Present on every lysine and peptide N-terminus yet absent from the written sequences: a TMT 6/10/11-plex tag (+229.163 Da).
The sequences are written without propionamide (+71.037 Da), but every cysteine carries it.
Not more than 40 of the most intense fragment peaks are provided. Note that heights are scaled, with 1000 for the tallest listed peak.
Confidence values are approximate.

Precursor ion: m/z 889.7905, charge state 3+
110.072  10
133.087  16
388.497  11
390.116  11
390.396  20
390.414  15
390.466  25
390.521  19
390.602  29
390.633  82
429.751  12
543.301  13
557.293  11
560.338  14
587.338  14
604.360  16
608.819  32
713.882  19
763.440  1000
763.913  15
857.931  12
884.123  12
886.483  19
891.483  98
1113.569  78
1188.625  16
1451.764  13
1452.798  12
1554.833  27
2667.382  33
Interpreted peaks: 1113.569: y11, 557.293: y11(2+), 1451.764: y14, 886.483: b6, 608.819: b9(2+), 713.882: b11(2+), 1554.833: b12, 884.123: p-NH3(3+), 2667.382: p, 110.072: immonium H
Best hit: AFFPGHVGCPLQPGLEGLGEEGR
Confidence: 60%

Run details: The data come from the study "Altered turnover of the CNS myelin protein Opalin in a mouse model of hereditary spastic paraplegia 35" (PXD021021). Sample origin: Mus musculus. Recorded for this sample: material: brain myelin; mixed conditions: wild type and FA2H knockout at 6, 13 and 17 months. Digestion enzyme: trypsin. The instrument was LTQ Orbitrap Velos. These are deconvoluted peaks, so an ion of higher charge, the precursor included, can appear at its 1+ m/z.